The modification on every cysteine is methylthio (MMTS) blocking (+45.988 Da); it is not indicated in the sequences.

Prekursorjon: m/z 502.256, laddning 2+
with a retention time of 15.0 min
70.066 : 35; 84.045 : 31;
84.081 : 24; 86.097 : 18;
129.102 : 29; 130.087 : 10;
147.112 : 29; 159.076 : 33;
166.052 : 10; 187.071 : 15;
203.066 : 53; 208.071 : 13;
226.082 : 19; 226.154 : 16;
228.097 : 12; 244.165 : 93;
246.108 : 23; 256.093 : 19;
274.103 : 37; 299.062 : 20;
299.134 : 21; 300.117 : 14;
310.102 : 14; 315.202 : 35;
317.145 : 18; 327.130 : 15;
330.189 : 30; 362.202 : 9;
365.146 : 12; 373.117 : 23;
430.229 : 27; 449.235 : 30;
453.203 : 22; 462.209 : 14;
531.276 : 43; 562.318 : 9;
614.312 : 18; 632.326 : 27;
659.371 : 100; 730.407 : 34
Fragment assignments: 147.112 = y(1) | 362.202 = y(3) | 449.235 = y(4) | 562.318 = y(5) | 659.371 = y(6) | 330.189 = y(6)^2+ | 730.407 = y(7) | 203.066 = b(2) | 274.103 = b(3) | 129.102 = y(1)-H2O | 130.087 = y(1)-NH3 | 256.093 = b(3)-H2O | 327.130 = b(4)-H2O | 246.108 = a(3) | 159.076 = internal N[Deamidated]A-CO | 187.071 = internal N[Deamidated]A | 70.066 = immonium P | 84.081 = immonium K-NH3 | 86.097 = immonium L/I
Candidate: SN[Deamidated]AAPLSNTK (0.98)
Mods: deamidation on N2
Chemical formula: C41H70N12O17
Explained intensity: 52%
Backbone bonds with an ion: 7 of 9
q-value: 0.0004
Measured neutral mass: 1002.497 Da

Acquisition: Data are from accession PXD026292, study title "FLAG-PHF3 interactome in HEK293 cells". The origin of the sample is Homo sapiens. Sample conditions: strain: HEK293T; material: cells (anti-FLAG immunoprecipitate); time: 48 h after transfection; extract: glycine eluate, trypsin digest. Cleavage enzyme: trypsin. MS/MS on Q Exactive, fragmentation by HCD.